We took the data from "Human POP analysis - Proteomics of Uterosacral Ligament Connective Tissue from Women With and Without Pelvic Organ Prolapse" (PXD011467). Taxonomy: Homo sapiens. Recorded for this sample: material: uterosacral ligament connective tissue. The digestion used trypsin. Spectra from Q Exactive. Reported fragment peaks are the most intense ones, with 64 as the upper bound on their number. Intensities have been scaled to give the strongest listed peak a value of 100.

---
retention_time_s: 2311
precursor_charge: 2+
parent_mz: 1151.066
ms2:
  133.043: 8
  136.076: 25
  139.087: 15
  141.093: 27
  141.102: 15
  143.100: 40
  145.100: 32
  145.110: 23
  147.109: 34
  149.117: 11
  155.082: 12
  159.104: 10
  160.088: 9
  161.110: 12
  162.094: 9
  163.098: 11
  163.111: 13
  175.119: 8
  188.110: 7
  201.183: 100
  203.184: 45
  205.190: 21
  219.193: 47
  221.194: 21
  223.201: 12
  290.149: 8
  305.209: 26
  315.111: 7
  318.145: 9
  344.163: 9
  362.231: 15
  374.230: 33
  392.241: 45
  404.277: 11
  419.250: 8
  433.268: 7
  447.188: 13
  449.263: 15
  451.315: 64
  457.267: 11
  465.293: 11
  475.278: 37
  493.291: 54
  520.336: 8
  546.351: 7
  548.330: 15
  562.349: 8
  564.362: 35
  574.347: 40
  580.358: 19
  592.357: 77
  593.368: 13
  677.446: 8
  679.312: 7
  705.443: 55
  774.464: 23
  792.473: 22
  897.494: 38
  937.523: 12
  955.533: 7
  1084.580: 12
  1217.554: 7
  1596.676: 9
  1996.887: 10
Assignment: (itraq8)-STVISYEC(cam)C(cam)PGYEK(itraq8) - very strong, 99%
PTMs: an iTRAQ 8-plex tag on the N-terminus, carbamidomethylation on C8, carbamidomethylation on C9 and an iTRAQ 8-plex tag on K14
Elemental formula: C86[13C]14H157N23[15N]2O32S2
Calculated mass: 2300.1278 Da
Bonds covered: 10 of 13
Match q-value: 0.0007
Protein's organism: Homo sapiens
Neutral mass: 2300.117 Da
Assignments:
imm C(cam)	133.043
imm Y	136.076
internal-PG	155.082
cleaved tag	305.209
internal-C(cam)PG	315.111
internal-PGY	318.145
b1	392.241
internal-PGYE	447.188
y1	451.315
a2	465.293
b2-H2O	475.278
b2	493.291
y2-H2O	562.349
a3	564.362
b3-H2O	574.347
y2	580.358
b3	592.357
a4	677.446
b4	705.443
b5-H2O	774.464
b5	792.473
y5	897.494
b6-H2O	937.523
b6	955.533
b7	1084.580
y7	1217.554
y10	1596.676